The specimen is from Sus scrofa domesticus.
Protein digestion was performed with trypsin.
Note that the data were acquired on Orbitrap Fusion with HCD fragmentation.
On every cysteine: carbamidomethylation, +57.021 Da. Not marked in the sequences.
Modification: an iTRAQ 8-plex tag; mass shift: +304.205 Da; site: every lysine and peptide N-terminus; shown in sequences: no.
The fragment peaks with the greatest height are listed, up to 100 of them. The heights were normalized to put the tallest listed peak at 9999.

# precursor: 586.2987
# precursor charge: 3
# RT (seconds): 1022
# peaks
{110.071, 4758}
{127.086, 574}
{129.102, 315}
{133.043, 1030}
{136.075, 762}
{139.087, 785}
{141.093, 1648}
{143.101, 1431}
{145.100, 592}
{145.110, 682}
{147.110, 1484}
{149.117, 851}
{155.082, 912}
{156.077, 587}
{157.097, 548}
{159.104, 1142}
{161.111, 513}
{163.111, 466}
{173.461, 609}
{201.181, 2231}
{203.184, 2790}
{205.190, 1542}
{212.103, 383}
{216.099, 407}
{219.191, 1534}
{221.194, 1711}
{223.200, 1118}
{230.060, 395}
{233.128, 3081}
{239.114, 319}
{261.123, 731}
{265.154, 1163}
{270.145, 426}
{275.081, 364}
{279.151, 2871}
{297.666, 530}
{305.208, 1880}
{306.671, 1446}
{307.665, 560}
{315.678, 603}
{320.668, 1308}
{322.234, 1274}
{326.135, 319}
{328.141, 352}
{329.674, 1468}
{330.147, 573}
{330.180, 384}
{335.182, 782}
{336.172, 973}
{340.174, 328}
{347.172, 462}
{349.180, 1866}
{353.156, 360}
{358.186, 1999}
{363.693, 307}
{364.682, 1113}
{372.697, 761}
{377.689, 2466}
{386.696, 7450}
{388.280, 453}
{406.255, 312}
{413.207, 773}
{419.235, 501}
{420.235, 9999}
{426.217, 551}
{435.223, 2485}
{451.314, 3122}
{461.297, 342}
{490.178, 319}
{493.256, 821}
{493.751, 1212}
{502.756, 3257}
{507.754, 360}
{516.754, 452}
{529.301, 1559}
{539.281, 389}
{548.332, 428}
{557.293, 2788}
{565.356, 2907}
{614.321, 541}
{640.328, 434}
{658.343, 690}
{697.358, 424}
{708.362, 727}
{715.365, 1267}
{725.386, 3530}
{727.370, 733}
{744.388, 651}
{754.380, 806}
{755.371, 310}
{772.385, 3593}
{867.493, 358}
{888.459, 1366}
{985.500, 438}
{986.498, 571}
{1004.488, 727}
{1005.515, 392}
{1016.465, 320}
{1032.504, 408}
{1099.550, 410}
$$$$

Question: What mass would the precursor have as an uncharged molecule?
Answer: (m/z − 1.00728) × 3 = 1755.874 Da.

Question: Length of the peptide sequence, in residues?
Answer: Length: 10 residues.

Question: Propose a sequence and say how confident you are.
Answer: DHTGGPYCNK (0.99)

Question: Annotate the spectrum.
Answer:
- 110.071: imm(H)
- 127.086: internal-GP-CO
- 133.043: imm(C(cam))
- 136.075: imm(Y)
- 155.082: internal-GP
- 212.103: internal-GGP
- 216.099: internal-TGG
- 233.128: internal-PY-CO
- 239.114: internal-HT
- 261.123: internal-PY
- 270.145: b2-H2O++
- 275.081: internal-CN
- 279.151: b2++
- 320.668: b3-H2O++
- 329.674: b3++
- 349.180: b4-H2O++
- 353.156: internal-HTGG
- 358.186: b4++
- 377.689: b5-H2O++
- 386.696: b5++
- 420.235: b1
- 426.217: b6-H2O++
- 435.223: b6++
- 451.314: y1
- 493.256: y5++
- 507.754: b7-H2O++
- 516.754: b7++
- 529.301: a2
- 539.281: b2-H2O
- 548.332: y2-NH3
- 557.293: b2
- 565.356: y2
- 640.328: b3-H2O
- 658.343: b3
- 697.358: b4-H2O
- 708.362: y3-NH3
- 715.365: b4
- 725.386: y3
- 744.388: a5
- 754.380: b5-H2O
- 772.385: b5
- 888.459: y4
- 985.500: y5
- 1032.504: b7
- 1099.550: y7

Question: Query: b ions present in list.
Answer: b1, b2, b3, b4, b5, b6 and b7.